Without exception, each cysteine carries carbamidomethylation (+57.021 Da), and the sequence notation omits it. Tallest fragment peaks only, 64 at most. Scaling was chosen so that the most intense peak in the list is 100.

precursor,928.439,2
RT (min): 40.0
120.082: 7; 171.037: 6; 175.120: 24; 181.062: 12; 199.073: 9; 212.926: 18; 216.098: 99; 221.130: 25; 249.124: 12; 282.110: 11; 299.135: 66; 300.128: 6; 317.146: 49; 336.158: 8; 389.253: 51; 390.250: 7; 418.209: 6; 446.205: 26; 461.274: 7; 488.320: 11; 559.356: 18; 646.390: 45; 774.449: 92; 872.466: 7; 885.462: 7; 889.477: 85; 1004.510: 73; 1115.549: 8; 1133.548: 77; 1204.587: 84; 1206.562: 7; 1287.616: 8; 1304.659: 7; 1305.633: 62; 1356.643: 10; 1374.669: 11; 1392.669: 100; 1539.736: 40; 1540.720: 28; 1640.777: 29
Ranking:
  SQTFSTAEDN[Deamidated]QSAVTIR [near certain, 99%]
Chemical formula: C76H122N22O32
Matched intensity: 89%
Organism: Brucella abortus
Ion assignments:
120.082: imm F
175.120: y1
199.073: b2-NH3
216.098: b2
221.130: int TF-CO
249.124: int TF
299.135: b3-H2O
317.146: b3
336.158: int TFS
389.253: y3
446.205: b4-H2O
488.320: y4
559.356: y5
646.390: y6
774.449: y7
889.477: y8
1004.510: y9
1115.549: y10-H2O
1133.548: y10
1204.587: y11
1287.616: y12-H2O
1305.633: y12
1374.669: y13-H2O
1392.669: y13
1539.736: y14
1640.777: y15

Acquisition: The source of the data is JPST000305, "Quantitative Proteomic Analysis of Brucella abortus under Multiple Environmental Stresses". Sample species: Brucella abortus. Digestion protease: trypsin. The instrument in this experiment was Q Exactive.